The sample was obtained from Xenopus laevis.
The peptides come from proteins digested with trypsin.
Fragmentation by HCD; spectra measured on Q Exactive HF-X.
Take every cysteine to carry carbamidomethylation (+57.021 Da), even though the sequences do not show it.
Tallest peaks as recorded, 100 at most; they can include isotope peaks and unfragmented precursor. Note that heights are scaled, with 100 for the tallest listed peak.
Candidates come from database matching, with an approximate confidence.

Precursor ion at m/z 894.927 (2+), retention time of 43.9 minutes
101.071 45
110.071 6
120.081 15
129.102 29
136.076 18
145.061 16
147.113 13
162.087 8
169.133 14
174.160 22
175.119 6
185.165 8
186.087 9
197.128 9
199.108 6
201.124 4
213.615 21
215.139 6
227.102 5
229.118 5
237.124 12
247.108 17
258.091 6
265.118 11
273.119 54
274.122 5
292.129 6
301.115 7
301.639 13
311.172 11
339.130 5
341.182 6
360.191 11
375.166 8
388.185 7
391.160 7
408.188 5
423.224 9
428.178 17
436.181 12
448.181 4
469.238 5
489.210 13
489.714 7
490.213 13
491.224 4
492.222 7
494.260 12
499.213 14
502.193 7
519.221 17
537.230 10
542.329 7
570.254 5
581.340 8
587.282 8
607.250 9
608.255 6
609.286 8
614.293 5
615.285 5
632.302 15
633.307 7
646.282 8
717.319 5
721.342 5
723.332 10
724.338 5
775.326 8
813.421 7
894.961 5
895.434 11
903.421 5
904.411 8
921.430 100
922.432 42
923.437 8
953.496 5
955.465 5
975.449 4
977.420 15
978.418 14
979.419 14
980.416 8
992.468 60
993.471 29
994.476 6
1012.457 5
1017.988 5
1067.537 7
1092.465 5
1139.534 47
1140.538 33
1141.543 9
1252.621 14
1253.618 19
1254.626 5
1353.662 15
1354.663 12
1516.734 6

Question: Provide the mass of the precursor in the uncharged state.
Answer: Neutral mass: 1787.839 Da; formula: (m/z − 1.00728) × 2.

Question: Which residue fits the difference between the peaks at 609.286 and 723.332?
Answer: Taking the difference yields 114.046, in agreement with asparagine (N), residue mass 114.043.

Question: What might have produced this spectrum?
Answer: SGQYTLFAPTNDAFEK, 99%

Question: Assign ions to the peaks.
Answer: imm. Q 101.07 | imm. F 120.08 | y1-H2O+ 129.10 | imm. Y 136.08 | b2+ 145.06 | y1+ 147.11 | internal GQ 186.09 | internal TL-H2O 197.13 | internal PT 199.11 | internal TL 215.14 | internal YT-CO 237.12 | internal YT-H2O 247.11 | internal YT 265.12 | b3+ 273.12 | b3+ iso1 274.12 | internal QY 292.13 | internal NDA 301.12 | a4+ 408.19 | y3+ 423.22 | internal PTND 428.18 | b4+ 436.18 | internal NDAF 448.18 | y4+ 494.26 | internal PTNDA 499.21 | b5-H2O+ 519.22 | b5+ 537.23 | y5+ 609.29 | b6-H2O+ 632.30 | b6-H2O+ iso1 633.31 | internal PTNDAF 646.28 | y6+ 723.33 | y6+ iso1 724.34 | y8-H2O+ 903.42 | y8-NH3+ 904.41 | y8+ 921.43 | y8+ iso1 922.43 | y8+ iso2 923.44 | y9-NH3+ 975.45 | y9+ 992.47 | y9+ iso1 993.47 | y9+ iso2 994.48 | y10+ 1139.53 | y10+ iso1 1140.54 | y10+ iso2 1141.54 | y11+ 1252.62 | y11+ iso1 1253.62 | y11+ iso2 1254.63 | y12+ 1353.66 | y12+ iso1 1354.66 | y13+ 1516.73

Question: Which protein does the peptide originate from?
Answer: Periostin (postn.L, A0A8J0UH42), residues 268 to 283 (other genes whose proteins hold it: 1).

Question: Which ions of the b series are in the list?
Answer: b2, b3, b4 and b5.

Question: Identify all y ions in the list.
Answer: y1, y3, y4, y5, y6, y8, y9, y10, y11, y12 and y13.

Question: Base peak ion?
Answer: The peak at m/z 921.430 comes from y8+, that is, the last 8 residues (PTNDAFEK), charge 1+.